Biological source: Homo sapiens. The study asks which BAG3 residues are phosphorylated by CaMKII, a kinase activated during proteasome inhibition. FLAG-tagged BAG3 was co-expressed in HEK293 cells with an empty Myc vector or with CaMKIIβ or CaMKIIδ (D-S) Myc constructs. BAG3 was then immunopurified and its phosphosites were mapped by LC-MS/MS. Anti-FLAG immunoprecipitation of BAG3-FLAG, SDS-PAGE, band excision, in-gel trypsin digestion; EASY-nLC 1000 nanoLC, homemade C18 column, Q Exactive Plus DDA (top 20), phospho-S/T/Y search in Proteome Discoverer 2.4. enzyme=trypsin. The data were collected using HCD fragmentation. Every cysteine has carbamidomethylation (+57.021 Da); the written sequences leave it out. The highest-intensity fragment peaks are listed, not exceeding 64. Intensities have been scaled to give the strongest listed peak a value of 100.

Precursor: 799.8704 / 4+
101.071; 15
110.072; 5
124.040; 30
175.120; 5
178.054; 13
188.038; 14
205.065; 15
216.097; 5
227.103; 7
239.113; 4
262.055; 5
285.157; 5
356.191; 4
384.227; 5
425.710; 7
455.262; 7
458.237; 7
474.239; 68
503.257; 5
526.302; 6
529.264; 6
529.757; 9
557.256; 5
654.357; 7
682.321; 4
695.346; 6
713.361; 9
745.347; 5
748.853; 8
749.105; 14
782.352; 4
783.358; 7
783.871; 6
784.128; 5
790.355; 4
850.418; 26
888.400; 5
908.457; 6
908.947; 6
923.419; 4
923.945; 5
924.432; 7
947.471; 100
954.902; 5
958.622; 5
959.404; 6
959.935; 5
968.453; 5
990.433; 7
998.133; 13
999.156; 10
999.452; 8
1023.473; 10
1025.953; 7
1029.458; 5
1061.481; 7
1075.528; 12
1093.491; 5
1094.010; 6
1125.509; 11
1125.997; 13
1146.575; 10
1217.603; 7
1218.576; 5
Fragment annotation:
175.12,y1
458.24,y4
682.32,y6
850.42,y8
425.71,y8++
947.47,y9
474.24,y9++
1075.53,y10
1146.58,y11
1217.60,y12
1218.58,y24++
998.13,y29+++
748.85,y29++++
205.07,b2
990.43,b19++
1025.95,b20++
1061.48,b21++
1125.51,b22++
529.26,y10-H2O++
529.76,y10-NH3++
783.87,parent-CH4SO++++
227.10,internal-PE
285.16,internal-GQV
356.19,internal-GQVA
557.26,internal-PETTQ
101.07,imm(Q)
110.07,imm(H)
749.11,y29++++ 13C
784.13,parent-CH4SO++++ 13C
Match: GM(+15.99)PETTQPDKQCGQVAAAAAAQPPASHGPER + a sodium ion in place of a proton (+21.982 Da) (site open)
Estimated confidence: 40%
Competing matches: none of these (prob. 60%)
Measured neutral mass: 3195.452 Da